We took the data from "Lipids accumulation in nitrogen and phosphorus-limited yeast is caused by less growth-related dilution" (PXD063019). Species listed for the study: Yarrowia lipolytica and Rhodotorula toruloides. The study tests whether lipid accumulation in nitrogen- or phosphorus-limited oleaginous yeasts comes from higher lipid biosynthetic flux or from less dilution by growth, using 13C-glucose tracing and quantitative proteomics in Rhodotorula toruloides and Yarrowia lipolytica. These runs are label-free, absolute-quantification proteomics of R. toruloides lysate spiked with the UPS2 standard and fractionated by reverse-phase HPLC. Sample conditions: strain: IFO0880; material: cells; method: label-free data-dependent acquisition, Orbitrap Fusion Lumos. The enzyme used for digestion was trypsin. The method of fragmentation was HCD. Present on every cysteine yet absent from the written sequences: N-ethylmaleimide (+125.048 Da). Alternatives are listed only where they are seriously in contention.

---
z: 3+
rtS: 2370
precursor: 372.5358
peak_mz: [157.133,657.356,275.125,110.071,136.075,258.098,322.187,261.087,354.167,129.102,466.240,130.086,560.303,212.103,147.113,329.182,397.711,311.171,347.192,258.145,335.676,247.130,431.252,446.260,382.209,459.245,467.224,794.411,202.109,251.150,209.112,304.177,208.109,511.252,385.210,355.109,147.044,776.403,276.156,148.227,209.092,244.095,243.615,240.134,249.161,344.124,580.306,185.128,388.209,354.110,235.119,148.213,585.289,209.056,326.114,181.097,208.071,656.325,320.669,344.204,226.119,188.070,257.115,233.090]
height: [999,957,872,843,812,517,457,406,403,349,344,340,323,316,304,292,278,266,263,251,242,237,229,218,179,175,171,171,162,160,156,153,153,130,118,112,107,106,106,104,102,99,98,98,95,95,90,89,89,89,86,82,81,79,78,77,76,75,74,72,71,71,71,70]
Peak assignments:
  147.11 y1 +K
  276.16 y2 +E
  347.19 y3 +A
  446.26 y4 +V
  560.30 y5 +N
  657.36 y6 +P
  329.18 y6(2+)
  794.41 y7 +H
  397.71 y7(2+)
  466.24 y8(2+) +H
  185.13 b2 +AI
  322.19 b3 +H
  459.25 b4 +H
  335.68 b6(2+) +PN
  385.21 b7(2+) +V
  129.10 y1-18
  130.09 y1-17
  258.15 y2-18
  320.67 y6-17(2+)
  776.40 y7-18
  304.18 b3-18
  157.13 a2
  431.25 a4
  212.10 internal PN
  235.12 internal HP
  247.13 internal HH-28
  251.15 internal IH
  275.13 internal HH
  311.17 internal PNV
  382.21 internal PNVA
  388.21 internal IHH
  511.25 internal PNVAE
  110.07 Imm-H
Possible sequences:
1) AIHHPNVAEK	confident
Molecular formula: C49H78N16O14
Share of listed intensity explained: 68%
Termini: one end was not made by the enzyme